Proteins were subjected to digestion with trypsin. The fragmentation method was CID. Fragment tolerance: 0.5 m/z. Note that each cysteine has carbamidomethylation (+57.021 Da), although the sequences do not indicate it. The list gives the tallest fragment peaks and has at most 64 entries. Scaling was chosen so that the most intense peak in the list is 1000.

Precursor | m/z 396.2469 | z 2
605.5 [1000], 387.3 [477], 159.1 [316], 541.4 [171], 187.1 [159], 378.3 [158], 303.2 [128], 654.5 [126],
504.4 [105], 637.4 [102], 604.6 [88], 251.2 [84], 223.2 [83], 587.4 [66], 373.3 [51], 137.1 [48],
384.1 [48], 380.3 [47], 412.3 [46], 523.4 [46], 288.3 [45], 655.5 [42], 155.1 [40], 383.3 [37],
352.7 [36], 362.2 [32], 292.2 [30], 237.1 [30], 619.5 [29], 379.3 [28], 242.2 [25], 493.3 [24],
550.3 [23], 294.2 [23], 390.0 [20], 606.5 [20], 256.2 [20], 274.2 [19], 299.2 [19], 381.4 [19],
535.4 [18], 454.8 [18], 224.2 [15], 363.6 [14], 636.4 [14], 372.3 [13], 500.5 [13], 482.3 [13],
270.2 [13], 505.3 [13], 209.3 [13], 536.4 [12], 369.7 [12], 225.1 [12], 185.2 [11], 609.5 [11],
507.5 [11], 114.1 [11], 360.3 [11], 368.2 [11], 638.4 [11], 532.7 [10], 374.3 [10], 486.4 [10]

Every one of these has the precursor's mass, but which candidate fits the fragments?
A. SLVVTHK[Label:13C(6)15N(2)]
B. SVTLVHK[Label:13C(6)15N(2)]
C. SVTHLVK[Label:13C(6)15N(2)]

Answer: B
Number of matched b and y ions: 5 for A, 10 for B and 8 for C.

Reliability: 99%
Peak identities:
* 137.1 = y1-H2O
* 155.1 = y1
* 159.1 = a2
* 187.1 = b2
* 288.3 = b3
* 292.2 = y2
* 303.2 = y5 2+
* 352.7 = y6 2+
* 383.3 = b4-H2O
* 387.3 = prec-H2O 2+
* 504.4 = y4
* 505.3 = y4 isotope
* 587.4 = y5-H2O
* 605.5 = y5
* 606.5 = y5 isotope
* 619.5 = b6-H2O
* 637.4 = b6
* 638.4 = b6 isotope